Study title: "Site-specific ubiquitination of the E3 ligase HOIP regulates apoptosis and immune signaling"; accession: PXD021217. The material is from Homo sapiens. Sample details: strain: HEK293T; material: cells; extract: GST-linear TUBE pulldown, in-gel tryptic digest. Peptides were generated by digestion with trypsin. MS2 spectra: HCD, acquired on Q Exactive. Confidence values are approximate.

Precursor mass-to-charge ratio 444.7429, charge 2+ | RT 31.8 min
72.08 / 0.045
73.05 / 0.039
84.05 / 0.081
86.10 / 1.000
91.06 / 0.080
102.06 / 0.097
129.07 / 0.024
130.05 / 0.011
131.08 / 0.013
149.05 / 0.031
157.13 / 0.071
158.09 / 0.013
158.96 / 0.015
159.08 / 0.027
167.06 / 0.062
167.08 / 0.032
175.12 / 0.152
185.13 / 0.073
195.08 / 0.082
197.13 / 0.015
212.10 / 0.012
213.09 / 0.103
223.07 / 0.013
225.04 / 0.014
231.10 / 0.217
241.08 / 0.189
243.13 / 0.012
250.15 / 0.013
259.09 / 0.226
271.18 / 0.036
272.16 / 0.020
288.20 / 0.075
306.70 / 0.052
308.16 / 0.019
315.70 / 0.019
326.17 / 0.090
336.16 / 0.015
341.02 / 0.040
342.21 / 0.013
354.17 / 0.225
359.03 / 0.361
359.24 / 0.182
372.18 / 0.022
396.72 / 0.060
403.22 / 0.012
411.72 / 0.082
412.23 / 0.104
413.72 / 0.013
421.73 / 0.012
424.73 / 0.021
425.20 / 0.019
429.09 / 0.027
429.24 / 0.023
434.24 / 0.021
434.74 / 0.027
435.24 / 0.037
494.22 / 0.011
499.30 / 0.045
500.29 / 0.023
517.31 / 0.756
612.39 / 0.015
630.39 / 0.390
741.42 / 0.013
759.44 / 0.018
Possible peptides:
* EELASALR (0.99)
Modifications: none | Elemental formula: C37H65N11O14 | Precursor error: +0.0 ppm | Explained intensity: 72% | Bonds covered: 6 of 7 | Species: Homo sapiens
Matched peaks: 86.10 (immonium L/I), 517.31 (y5), 630.39 (y6), 259.09 (b2), 354.17 (b3-H2O), 231.10 (a2), 241.08 (b2-H2O), 359.24 (y3), 175.12 (y1), 102.06 (a1), 84.05 (immonium E-H2O), 288.20 (y2), 185.13 (internal-LA), 157.13 (internal-LA-CO), 306.70 (y6-H2O++), 499.30 (y5-H2O), 271.18 (y2-NH3), 159.08 (internal-AS), 429.24 (y4-NH3), 372.18 (b3), 315.70 (y6++), 425.20 (b4-H2O), 759.44 (y7), 612.39 (y6-H2O), 741.42 (y7-H2O), 131.08 (internal-AS-CO), 158.09 (y1-NH3), 342.21 (y3-NH3), 250.15 (y5-H2O++), 243.13 (internal-EL)